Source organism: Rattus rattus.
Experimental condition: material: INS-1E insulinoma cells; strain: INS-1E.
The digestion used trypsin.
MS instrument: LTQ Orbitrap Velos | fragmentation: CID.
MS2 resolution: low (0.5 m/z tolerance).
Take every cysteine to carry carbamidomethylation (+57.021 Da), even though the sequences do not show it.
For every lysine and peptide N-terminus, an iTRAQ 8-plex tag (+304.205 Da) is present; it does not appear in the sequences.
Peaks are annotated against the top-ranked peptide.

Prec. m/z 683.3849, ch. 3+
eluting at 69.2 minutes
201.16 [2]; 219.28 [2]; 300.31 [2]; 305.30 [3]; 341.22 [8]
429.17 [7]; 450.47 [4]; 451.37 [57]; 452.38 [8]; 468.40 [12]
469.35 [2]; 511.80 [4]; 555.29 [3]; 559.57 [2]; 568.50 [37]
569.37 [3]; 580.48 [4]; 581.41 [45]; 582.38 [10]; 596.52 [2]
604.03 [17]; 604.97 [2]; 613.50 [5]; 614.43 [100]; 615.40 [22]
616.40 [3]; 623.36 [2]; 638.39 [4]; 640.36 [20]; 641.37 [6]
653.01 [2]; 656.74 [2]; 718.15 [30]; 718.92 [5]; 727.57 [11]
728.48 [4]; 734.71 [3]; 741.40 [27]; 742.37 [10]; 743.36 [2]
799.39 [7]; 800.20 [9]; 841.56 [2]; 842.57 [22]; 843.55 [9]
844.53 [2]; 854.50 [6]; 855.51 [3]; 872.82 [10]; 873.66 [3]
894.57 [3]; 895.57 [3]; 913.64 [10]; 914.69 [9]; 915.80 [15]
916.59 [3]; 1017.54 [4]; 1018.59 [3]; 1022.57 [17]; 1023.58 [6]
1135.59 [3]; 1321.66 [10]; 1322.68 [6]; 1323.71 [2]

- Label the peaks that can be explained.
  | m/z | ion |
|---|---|
| 451.37 | y1 |
| 614.43 | y2 |
| 727.57 | y3 |
| 842.57 | y4 |
| 913.64 | y5 |
| 734.71 | y10²⁺ |
| 468.40 | b1 |
| 581.41 | b2 |
| 894.57 | b5 |
| 1022.57 | b6 |
| 511.80 | b6²⁺ |
| 1135.59 | b7 |
| 568.50 | b7²⁺ |
| 604.03 | b8²⁺ |
| 1321.66 | b9 |
| 718.15 | b10²⁺ |
| 799.39 | b11²⁺ |
| 452.38 | y1 13C |
| 469.35 | b1 13C |
| 582.38 | b2 13C |
| 615.40 | y2 13C |
| 728.48 | y3 13C |
| 843.55 | y4 13C |
| 1023.58 | b6 13C |
| 1322.68 | b9 13C |

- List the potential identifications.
  YITPDQLADLYK - 99%

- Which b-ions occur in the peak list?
  b1, b2, b5, b6, b7, b8, b9, b10 and b11.

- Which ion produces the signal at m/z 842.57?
  The peak at m/z 842.57 comes from y4, that is, the last 4 residues (DLYK), charge 1+.

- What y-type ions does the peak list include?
  y1, y2, y3, y4, y5 and y10.

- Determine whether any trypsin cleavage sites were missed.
  There are none.